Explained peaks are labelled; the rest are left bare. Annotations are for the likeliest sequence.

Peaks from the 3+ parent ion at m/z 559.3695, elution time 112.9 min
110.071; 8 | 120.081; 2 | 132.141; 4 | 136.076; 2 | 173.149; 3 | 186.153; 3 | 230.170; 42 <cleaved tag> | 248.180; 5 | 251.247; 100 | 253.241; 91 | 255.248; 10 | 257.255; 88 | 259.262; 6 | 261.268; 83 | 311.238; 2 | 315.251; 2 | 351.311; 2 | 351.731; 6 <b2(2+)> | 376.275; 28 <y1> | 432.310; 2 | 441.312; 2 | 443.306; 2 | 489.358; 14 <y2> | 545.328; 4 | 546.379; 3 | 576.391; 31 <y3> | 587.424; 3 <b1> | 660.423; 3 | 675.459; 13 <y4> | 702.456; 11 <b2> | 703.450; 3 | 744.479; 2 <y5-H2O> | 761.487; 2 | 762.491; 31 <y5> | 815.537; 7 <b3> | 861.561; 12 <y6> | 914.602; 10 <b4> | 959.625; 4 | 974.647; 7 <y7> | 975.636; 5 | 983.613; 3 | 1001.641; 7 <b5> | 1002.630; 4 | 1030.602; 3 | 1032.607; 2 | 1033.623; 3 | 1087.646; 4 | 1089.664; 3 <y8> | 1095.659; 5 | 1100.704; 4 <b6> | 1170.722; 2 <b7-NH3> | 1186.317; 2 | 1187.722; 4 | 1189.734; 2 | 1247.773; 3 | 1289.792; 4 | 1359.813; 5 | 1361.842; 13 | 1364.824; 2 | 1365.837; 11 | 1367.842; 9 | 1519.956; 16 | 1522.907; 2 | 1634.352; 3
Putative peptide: [TMT6plex]-K[TMT6plex]DIVSVSLK[TMT6plex] (99%)
PTMs: a TMT 6/10/11-plex tag on the N-terminus, a TMT 6/10/11-plex tag on K1 and a TMT 6/10/11-plex tag on K9; Precursor mass error: +0.9 ppm; Share of listed intensity explained: 30%; Backbone bonds with an ion: 8 of 8; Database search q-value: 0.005; Protein match: Uncharacterized protein (MGAL_10B077567, A0A8B6HIW0); Species: Mytilus galloprovincialis; Termini: one end was not made by the enzyme; Order not shown by the fragments: none

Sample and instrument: The analysed material came from Mytilus galloprovincialis. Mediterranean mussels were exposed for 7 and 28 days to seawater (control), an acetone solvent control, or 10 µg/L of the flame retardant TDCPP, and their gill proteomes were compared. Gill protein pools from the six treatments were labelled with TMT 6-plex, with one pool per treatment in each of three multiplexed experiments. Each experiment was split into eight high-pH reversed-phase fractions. The proteins underwent trypsin digestion. These spectra were measured on LTQ Orbitrap Elite.